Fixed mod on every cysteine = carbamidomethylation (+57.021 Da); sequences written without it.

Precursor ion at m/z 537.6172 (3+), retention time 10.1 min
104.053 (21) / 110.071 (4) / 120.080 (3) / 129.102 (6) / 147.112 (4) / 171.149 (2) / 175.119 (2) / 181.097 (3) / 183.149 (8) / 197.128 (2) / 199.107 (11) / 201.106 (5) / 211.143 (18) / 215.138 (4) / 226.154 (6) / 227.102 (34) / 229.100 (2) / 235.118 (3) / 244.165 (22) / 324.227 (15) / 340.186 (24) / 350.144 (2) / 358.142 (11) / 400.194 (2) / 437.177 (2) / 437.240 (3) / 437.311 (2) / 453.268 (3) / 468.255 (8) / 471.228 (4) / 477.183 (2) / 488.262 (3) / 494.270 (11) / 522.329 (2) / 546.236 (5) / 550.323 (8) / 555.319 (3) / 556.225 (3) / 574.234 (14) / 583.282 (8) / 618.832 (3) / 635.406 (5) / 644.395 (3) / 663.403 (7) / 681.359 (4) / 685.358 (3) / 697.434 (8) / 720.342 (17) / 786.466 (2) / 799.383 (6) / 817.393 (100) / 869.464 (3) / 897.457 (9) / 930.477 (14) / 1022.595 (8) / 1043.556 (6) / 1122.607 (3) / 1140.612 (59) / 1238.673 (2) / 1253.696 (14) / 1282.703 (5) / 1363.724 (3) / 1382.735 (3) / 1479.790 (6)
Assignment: MPELPLLPHDSHPK
Est. probability: 99%
Runners-up: n/a
Formula: C73H115N19O20S
Theoretical neutral mass: 1609.8286 Da
Precursor error: +0.7 ppm
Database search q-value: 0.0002
Residues whose order the peaks leave open: S11-H12
Ions assigned: imm. M = 104.05, imm. H = 110.07, y1-H2O = 129.10, y1 = 147.11, int LP-CO = 183.15, int PE-CO = 199.11, a2 = 201.11, int LP = 211.14, y2-H2O = 226.15, int PE = 227.10, b2 = 229.10, int PH = 235.12, y2 = 244.17, int LPL = 324.23, int PEL = 340.19, int PHD = 350.14, b3 = 358.14, y7-H2O^2 = 400.19, int PHDS = 437.18, int PELP = 437.24, int LPLL = 437.31, int ELPL = 453.27, y4 = 468.26, b4 = 471.23, int HDSH = 477.18, int PELPL = 550.32, int PHDSH = 574.23, y5 = 583.28, y11-NH3^2 = 618.83, int PELPLL = 663.40, b6 = 681.36, y6 = 720.34, y7-H2O = 799.38, y7 = 817.39, y8 = 930.48, y9 = 1043.56, y10-H2O = 1122.61, y10 = 1140.61, y11 = 1253.70, y12 = 1382.74, y13 = 1479.79

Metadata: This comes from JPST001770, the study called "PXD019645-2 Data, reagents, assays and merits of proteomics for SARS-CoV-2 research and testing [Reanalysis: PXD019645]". Proteins were subjected to digestion with trypsin. Spectra from Orbitrap Fusion Lumos.